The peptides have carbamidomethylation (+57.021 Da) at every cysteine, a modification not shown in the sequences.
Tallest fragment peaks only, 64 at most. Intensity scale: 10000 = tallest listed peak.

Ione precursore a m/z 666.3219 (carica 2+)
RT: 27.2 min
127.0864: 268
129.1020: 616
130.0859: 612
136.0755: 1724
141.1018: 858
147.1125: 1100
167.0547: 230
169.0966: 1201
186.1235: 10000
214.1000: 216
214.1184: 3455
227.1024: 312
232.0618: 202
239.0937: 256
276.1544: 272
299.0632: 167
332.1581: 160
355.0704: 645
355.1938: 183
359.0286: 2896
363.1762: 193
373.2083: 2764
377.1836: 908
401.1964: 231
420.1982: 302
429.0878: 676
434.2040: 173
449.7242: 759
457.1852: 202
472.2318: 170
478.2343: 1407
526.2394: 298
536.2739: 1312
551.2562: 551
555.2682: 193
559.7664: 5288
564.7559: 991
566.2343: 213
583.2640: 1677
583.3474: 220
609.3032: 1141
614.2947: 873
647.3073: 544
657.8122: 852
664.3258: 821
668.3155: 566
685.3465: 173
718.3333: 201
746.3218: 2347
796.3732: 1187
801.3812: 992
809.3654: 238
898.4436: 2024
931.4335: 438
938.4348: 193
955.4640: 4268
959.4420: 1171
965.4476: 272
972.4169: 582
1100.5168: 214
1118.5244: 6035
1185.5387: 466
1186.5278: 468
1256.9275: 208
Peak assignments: y1-H2O 129.1020 | y1-NH3 130.0859 | Imm-Y 136.0755 | y1 147.1125 | a2 186.1235 | b2 214.1184 | int PE 227.1024 | y2 276.1544 | y3-H2O 355.1938 | int PHQ 363.1762 | y3 373.2083 | b3 377.1836 | y6²⁺ 401.1964 | int GPHQ 420.1982 | b4 434.2040 | y7²⁺ 449.7242 | y8²⁺ 478.2343 | int PHQY 526.2394 | y4 536.2739 | y9-NH3²⁺ 551.2562 | y9²⁺ 559.7664 | y10²⁺ 609.3032 | y5-NH3 647.3073 | precursor-NH3²⁺ 657.8122 | y5 664.3258 | b6 668.3155 | b7 796.3732 | y6 801.3812 | y7 898.4436 | y8-NH3 938.4348 | y8 955.4640 | b8 959.4420 | y9-H2O 1100.5168 | y9 1118.5244 | b10 1185.5387
Candidates:
  NVYGPHQYPEK: confident, 99%
Mods: none
Chemical formula: C61H86N16O18
Protein: dTDP-D-glucose 4,6-dehydratase (TGDS, O95455)
Position in protein: 195-205
Protein's organism: Homo sapiens
Measured neutral mass: 1330.629 Da
Residues whose order the peaks leave open: none

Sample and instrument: Sample: Homo sapiens. Ion dissociation was performed by HCD.